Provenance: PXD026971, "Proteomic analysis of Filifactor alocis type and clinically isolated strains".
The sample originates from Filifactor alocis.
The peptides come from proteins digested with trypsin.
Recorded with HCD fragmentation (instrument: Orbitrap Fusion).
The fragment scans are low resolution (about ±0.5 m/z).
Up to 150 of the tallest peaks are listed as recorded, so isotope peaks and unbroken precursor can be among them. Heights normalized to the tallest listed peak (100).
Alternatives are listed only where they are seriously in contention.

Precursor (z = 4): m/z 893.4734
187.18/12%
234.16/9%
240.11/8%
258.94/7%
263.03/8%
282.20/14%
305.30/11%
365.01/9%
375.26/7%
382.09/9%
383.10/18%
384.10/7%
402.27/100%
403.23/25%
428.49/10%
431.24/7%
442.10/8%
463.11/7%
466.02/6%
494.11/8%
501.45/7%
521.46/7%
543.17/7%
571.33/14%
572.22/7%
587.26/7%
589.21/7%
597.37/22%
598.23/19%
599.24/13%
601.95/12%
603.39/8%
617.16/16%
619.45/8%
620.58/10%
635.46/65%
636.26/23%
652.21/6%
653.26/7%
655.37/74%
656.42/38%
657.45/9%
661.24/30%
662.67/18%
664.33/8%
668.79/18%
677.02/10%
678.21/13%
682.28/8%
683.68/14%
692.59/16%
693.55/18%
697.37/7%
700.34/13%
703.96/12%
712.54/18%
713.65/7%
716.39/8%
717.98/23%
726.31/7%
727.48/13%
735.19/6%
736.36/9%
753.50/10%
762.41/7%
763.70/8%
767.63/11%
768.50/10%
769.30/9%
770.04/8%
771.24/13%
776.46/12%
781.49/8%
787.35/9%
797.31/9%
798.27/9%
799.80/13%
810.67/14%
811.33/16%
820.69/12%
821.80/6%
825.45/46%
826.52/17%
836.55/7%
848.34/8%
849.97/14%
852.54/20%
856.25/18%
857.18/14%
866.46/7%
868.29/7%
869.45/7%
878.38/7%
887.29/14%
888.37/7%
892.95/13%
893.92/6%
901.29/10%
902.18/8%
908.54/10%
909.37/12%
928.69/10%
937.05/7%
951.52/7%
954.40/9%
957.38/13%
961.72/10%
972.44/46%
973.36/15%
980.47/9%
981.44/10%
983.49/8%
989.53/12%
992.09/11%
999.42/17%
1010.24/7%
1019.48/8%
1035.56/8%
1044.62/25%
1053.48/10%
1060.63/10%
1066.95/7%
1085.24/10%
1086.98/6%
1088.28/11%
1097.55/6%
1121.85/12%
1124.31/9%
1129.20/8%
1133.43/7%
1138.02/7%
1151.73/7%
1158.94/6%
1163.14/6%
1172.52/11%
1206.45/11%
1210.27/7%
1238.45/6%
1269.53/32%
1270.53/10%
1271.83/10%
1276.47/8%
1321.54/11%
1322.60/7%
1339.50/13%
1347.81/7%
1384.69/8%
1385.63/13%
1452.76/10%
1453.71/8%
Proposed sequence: EKAEELGVTPLATIVSYASAGVDPSIM[+15.9949]GIGPVPASK (confidence 0.99)
Molecular formula: C158H260N38O53S
Monoisotopic mass: 3569.8539 Da
Error: +3.0 ppm
Cleavages seen: 20 of 35
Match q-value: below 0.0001
Source protein: Acetyl-CoA acetyltransferase (HMPREF0389_00745, D6GPX2)
Residues: 262-297
Organism: Filifactor alocis
Stretches of unproven order: E1-E5, G7-V8, P10-A12, S16-A18, A20-G21, S25-I26, G28-I29, G30-V32, S35-K36
Fragment ions:
- 234.16: y2
- 240.11: b2-H2O
- 305.30: y3
- 402.27: y4
- 403.23: y4 isotope
- 587.26: b5
- 635.46: y13++
- 655.37: y7
- 656.42: y7 isotope
- 682.28: b6-H2O
- 700.34: b6
- 776.46: b15++
- 825.45: y9
- 826.52: y9 isotope
- 849.97: y18++
- 856.25: b8
- 937.05: b18++
- 954.40: y10-H2O
- 957.38: b9
- 972.44: y10
- 973.36: y10 isotope
- 980.47: b19++
- 1044.62: b21++
- 1151.73: b23++
- 1172.52: y12
- 1238.45: b12
- 1269.53: y13
- 1270.53: y13 isotope
- 1321.54: b13-H2O
- 1339.50: b13
- 1384.69: y14
- 1452.76: b14
- 1453.71: b14 isotope